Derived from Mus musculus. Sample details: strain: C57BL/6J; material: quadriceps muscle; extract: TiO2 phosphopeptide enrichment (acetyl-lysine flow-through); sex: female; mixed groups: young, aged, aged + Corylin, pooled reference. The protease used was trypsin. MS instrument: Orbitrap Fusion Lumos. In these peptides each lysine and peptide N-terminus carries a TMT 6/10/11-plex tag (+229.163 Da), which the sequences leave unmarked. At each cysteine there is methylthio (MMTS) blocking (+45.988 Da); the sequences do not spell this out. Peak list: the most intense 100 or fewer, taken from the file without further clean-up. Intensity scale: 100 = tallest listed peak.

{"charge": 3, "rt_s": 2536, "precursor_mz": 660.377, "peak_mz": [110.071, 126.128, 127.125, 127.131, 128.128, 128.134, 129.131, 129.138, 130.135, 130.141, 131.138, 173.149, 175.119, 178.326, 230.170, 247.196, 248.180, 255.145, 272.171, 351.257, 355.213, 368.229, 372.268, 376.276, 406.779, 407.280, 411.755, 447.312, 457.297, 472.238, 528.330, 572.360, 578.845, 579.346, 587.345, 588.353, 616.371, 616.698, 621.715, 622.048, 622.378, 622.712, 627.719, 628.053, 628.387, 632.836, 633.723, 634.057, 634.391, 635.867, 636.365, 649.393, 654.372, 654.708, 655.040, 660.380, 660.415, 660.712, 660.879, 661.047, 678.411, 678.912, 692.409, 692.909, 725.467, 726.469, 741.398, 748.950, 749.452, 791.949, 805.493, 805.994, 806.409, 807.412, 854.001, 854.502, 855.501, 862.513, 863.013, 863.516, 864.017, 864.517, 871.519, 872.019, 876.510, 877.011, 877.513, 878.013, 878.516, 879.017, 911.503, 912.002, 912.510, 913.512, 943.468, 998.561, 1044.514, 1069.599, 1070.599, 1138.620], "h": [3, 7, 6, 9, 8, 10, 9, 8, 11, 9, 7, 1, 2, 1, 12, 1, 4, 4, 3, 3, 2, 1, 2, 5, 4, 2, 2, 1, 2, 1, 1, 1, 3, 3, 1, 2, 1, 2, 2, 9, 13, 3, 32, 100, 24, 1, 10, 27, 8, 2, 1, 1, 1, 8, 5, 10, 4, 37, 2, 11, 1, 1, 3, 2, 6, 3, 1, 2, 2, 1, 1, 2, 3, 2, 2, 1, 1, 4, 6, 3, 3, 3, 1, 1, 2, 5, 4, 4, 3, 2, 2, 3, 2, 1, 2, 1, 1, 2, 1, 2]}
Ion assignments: {"126.128": "tag reporter", "127.125": "tag reporter", "127.131": "tag reporter", "128.128": "tag reporter", "128.134": "tag reporter", "129.131": "tag reporter", "129.138": "tag reporter", "130.135": "tag reporter", "130.141": "tag reporter", "131.138": "tag reporter", "175.119": "y1", "230.170": "cleaved tag", "255.145": "y2-NH3", "272.171": "y2", "368.229": "y3-NH3", "372.268": "b2 2+", "406.779": "b3-H3PO4 2+", "407.280": "b3-H3PO4 2+ M+1", "578.845": "b7-H3PO4 2+", "579.346": "b7-H3PO4 2+ M+1", "627.719": "p-H3PO4 3+", "635.867": "b8-H3PO4 2+", "636.365": "b8-H3PO4 2+ M+1", "654.372": "p-H2O 3+", "654.708": "p-NH3 3+", "655.040": "p-NH3 3+ M+1", "660.380": "p 3+", "692.409": "b9-H3PO4 2+", "692.909": "b9-H3PO4 2+ M+1", "725.467": "y6", "726.469": "y6 M+1", "741.398": "b9 2+", "748.950": "b10-H3PO4 2+", "749.452": "b10-H3PO4 2+ M+1", "805.493": "b11-H3PO4 2+", "805.994": "b11-H3PO4 2+ M+1", "998.561": "y9", "1069.599": "y10", "1070.599": "y10 M+1", "1138.620": "y11-H3PO4"}
Putative peptide: KRS(ph)ASADNLILPR [almost certain]
Backbone bonds with an ion: 7 of 12 | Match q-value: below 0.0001 | From protein: Cyclin-Y (Ccny, Q8BGU5) | Residues: 322-334 | Species: Mus musculus | Stretches of unproven order: K1-R2, S5-D7, N8-L9